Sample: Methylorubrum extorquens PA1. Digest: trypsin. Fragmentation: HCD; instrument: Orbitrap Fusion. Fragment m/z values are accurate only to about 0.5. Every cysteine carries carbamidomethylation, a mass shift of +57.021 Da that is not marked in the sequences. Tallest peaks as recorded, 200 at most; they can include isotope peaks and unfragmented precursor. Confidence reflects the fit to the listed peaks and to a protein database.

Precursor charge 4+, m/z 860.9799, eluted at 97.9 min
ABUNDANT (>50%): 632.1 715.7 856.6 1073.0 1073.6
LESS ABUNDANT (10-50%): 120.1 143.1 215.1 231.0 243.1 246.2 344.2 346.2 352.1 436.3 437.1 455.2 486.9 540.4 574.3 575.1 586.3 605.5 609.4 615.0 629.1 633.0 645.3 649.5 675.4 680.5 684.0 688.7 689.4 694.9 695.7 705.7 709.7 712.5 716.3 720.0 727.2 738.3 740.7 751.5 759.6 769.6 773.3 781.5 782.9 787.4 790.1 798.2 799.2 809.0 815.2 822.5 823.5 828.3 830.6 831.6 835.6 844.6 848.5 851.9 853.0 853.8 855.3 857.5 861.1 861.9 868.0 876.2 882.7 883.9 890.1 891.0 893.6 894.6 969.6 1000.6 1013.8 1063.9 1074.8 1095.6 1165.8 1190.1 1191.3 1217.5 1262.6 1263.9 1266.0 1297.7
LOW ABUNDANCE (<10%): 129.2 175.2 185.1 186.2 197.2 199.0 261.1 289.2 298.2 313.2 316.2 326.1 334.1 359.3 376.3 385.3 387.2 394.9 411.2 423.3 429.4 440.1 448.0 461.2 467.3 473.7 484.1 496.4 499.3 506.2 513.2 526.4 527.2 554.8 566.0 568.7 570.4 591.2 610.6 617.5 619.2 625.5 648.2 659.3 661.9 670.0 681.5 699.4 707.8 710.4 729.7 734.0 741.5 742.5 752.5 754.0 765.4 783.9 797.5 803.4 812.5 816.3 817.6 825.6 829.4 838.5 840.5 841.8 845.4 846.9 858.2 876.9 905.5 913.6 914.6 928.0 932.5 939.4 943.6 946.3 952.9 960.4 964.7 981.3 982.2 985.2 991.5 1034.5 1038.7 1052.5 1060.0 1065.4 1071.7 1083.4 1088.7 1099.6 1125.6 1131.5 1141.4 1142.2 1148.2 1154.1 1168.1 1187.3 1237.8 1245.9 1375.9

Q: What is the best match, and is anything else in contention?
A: LETEIDALNANIPPLKSFVLPGGSAAAAALHLAR
Confidence in the match: very high
Other contenders: none found

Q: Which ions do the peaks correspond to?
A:
* 632.1 = y14²⁺
* 1073.0 = y22²⁺
* 856.6 = precursor-H2O⁴⁺
* 715.7 = y22³⁺
* 853.0 = y26³⁺
* 855.3 = y18²⁺
* 243.1 = b2
* 1262.6 = y14
* 344.2 = b3
* 751.5 = y7
* 215.1 = a2
* 893.6 = y9
* 822.5 = y8
* 586.3 = b5
* 609.4 = y5
* 246.2 = y2
* 894.6 = y9 iso1
* 1297.7 = b12
* 680.5 = y6
* 120.1 = F immonium
* 359.3 = y3
* 752.5 = y7 iso1
* 175.2 = y1
* 964.7 = y10
* 496.4 = y4
* 316.2 = a3
* 1375.9 = y15

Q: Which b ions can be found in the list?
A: b2, b3, b5 and b12.

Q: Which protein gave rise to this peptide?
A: Corrinoid adenosyltransferase (meaD, A0A2N9AUP8), residues 98 to 131.

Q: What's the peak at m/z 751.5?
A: m/z 751.5, ion y7, the last 7 residues (AALHLAR), charge 1+.